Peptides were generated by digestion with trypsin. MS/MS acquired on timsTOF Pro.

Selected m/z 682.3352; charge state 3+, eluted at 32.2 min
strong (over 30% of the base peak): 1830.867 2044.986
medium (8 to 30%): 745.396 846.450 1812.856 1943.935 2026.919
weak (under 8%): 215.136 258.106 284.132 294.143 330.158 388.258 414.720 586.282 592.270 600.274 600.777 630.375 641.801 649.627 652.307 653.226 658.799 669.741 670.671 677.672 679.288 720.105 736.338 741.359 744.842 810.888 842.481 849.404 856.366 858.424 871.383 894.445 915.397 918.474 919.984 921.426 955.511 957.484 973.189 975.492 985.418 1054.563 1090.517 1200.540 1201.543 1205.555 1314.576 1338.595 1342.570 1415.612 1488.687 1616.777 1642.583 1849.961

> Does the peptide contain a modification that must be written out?
No, nothing to report.

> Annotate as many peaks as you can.
y3 +QLK 388.258; y5 +LE 630.375; y6 +D 745.396; y7 +T 846.450; y8 +E 975.492; y9 +D 1090.517; y10 +D 1205.555; y12 +PW 1488.687; y12++ 744.842; y13 +K 1616.777; y14++ +V 858.424; y15 +D 1830.867; y16 +L 1943.935; b2 +TL 215.136; b3 +D 330.158; b10++ 600.274; b12 +TD 1415.612; y7-H2O++ 414.720; y8-H2O 957.484; y12-NH3++ 736.338; y14-H2O++ 849.404; y15-H2O 1812.856; b11-H2O++ 641.801; parent 2044.986; EQ internal 258.106

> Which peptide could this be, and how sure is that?
- TLDVKPWDDETDLEQLK (confident)

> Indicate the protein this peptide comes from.
Elongation factor 1-beta (PDIGIT_LOCUS971, A0A9W4U0U8), residues 147 to 163.

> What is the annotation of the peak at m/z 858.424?
Peak at m/z 858.424, assigned y14++: the last 14 residues (VKPWDDETDLEQLK), charge 2+.

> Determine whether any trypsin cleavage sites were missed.
Missed cleavages: none.

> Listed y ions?
y3, y5, y6, y7, y8, y9, y10, y12, y13, y14, y15 and y16.